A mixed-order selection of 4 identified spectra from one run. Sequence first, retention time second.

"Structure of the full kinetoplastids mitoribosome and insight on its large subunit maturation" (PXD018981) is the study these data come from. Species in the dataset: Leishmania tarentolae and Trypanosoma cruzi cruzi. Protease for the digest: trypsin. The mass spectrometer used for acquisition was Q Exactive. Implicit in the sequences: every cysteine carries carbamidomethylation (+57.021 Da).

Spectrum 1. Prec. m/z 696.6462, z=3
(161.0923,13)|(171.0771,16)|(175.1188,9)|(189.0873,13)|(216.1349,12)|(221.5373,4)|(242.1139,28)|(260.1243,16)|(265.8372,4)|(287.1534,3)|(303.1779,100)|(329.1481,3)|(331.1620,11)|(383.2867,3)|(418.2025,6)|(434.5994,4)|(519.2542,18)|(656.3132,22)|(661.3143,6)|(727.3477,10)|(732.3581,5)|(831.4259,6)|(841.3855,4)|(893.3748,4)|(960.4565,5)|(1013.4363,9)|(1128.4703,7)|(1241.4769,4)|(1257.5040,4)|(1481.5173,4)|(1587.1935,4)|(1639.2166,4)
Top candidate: STAASKDAVEDGN[Deamidated]NAHTDQR
How sure: probable
Close rivals: STAASKDAVEDGNN[Deamidated]AHTDQR (unlikely)
Same sequence; the site is what is uncertain.
Labelled peaks (best match):
303.1779,y2
242.1139,b3-H2O
656.3132,y5
519.2542,y4
260.1243,b3
171.0771,b2-H2O
189.0873,b2
161.0923,a2
216.1349,int. SK
331.1620,b4
727.3477,y6
1013.4363,y9
175.1188,y1
1128.4703,y10
661.3143,b7
418.2025,y3
831.4259,b9
960.4565,b10
732.3581,b8
893.3748,b18 2+
841.3855,y7
1257.5040,y11
Eluted at 28.7 min

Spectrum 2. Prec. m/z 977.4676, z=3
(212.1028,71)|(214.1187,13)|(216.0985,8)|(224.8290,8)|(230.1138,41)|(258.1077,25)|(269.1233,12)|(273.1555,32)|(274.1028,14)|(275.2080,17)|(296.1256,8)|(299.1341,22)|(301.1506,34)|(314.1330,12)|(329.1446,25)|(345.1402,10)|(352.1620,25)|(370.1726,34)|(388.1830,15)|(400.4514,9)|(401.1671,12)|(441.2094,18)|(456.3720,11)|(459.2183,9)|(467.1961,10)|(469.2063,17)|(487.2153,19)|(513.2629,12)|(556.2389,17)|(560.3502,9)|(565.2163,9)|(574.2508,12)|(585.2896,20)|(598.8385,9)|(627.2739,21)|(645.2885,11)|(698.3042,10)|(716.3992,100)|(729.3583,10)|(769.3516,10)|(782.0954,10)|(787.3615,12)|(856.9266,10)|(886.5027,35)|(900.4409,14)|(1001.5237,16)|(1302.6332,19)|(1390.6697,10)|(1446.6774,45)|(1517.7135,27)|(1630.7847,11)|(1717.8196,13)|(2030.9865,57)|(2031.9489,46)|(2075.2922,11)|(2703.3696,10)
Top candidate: ATGASADAAALPSESLAGSGEDN[Deamidated]GLPNTEKK
How sure: confident
Labelled peaks:
716.3992,y6
212.1028,b3-H2O
2030.9865,y20
1446.6774,y14
230.1138,b3
886.5027,y8
301.1506,b4
370.1726,b5-H2O
273.1555,a4
1517.7135,y15
258.1077,int. ADA
329.1446,int. ADAA
627.2739,b8-H2O
585.2896,int. PSESLA
1302.6332,y12
441.2094,b6-H2O
556.2389,b7-H2O
275.2080,y2
1001.5237,y9
388.1830,b5
274.1028,int. SAD
900.4409,b11
1717.8196,y17
214.1187,int. AAA
574.2508,b7
314.1330,int. PSE
401.1671,int. PSES
787.3615,b10
645.2885,b8
1630.7847,y16
698.3042,b9-H2O
345.1402,int. NTE
769.3516,b10-H2O
459.2183,b6
296.1256,int. PSE-H2O
216.0985,int. NT
Eluted at 92.7 min

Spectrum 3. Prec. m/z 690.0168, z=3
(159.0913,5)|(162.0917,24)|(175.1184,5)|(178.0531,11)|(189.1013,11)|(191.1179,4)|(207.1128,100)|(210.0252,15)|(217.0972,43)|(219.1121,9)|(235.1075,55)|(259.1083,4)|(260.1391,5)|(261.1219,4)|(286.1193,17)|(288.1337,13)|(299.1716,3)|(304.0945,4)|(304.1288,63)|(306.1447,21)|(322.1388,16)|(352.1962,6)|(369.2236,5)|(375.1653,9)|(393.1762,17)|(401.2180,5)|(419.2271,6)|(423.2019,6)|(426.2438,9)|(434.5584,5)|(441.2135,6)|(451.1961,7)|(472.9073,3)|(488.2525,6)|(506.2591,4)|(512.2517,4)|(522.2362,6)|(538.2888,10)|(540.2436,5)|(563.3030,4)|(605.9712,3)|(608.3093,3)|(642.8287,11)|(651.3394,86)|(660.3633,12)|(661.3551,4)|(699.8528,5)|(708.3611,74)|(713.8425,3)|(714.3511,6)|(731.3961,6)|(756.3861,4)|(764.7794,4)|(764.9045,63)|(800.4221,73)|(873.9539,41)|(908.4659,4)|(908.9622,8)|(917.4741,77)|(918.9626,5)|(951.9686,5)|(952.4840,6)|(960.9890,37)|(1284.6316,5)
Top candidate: FSSFALNPETSRAPHGPPR
How sure: confident
Labelled peaks:
207.1128,a2
651.3394,y12 2+
917.4741,y17 2+
708.3611,y13 2+
800.4221,y15 2+
764.9045,y14 2+
304.1288,b3-H2O
235.1075,b2
217.0972,b2-H2O
873.9539,y16 2+
960.9890,y18 2+
306.1447,int. SFA
393.1762,int. SSFA
322.1388,b3
288.1337,int. SFA-H2O
660.3633,y6
642.8287,y12-NH3 2+
538.2888,y10 2+
426.2438,y4
219.1121,int. FA
908.9622,y17-NH3 2+
451.1961,b4-H2O
522.2362,b5-H2O
731.3961,y7
419.2271,int. SFAL
352.1962,y3-NH3
952.4840,y18-NH3 2+
699.8528,y13-NH3 2+
1284.6316,y12-NH3
951.9686,y18-H2O 2+
175.1184,y1
369.2236,y3
540.2436,b5
756.3861,y14-NH3 2+
908.4659,y17-H2O 2+
512.2517,a5
191.1179,int. FA-CO
563.3030,y5
299.1716,int. ALN
Eluted at 80.5 min

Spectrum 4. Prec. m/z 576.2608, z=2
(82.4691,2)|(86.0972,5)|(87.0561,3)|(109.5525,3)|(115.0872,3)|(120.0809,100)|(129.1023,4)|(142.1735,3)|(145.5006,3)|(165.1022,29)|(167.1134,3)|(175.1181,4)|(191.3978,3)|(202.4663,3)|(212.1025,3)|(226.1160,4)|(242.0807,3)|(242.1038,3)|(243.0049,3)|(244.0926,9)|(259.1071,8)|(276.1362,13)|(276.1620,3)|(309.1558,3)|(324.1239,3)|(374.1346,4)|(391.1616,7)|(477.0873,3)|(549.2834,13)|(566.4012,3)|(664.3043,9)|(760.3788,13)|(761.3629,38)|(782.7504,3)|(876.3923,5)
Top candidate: FQDPN[Deamidated]CLTR
How sure: confident
Labelled peaks:
120.0809,immonium F
761.3629,y6
549.2834,y4
276.1362,b2
244.0926,int. QD
664.3043,y5
259.1071,b2-NH3
391.1616,b3
86.0972,immonium L/I
876.3923,y7
175.1181,y1
374.1346,b3-NH3
276.1620,y2
Eluted at 62.7 min